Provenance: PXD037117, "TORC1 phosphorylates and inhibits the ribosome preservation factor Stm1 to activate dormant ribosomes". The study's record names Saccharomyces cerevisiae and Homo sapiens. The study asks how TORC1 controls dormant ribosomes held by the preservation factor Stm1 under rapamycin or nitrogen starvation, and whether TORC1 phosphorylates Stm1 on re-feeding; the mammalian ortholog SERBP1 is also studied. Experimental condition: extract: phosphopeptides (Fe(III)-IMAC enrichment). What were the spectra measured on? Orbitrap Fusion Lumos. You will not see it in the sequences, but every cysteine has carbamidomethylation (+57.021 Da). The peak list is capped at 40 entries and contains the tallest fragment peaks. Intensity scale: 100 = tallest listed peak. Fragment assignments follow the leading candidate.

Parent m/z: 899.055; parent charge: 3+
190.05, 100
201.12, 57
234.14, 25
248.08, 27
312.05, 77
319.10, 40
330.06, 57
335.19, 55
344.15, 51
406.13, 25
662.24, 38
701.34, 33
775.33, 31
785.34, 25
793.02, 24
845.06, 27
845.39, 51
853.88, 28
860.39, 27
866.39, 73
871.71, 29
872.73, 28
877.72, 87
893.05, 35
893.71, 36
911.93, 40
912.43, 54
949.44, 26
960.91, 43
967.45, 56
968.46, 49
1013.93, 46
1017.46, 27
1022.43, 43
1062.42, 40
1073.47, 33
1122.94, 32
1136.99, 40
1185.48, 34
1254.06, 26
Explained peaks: none
Interpretation: unknown